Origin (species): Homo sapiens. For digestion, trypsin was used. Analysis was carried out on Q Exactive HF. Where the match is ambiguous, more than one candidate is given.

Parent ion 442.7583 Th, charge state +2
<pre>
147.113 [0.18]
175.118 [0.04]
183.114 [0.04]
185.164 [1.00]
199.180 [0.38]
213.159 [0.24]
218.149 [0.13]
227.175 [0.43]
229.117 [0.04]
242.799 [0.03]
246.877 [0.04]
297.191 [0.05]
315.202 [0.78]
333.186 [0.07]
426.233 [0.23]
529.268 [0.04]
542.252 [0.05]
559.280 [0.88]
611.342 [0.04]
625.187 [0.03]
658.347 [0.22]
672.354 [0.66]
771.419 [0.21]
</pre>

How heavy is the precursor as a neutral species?
Neutral mass: 883.502 Da; formula: (m/z − 1.00728) × 2.

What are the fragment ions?
147.113 = y1, 185.164 = a2, 213.159 = b2, 218.149 = y2, 229.117 = internal-ID, 297.191 = y3-18, 315.202 = y3, 426.233 = y4-18, 672.354 = y6, 771.419 = y7

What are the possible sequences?
LVIDEPAK (confidence 0.99)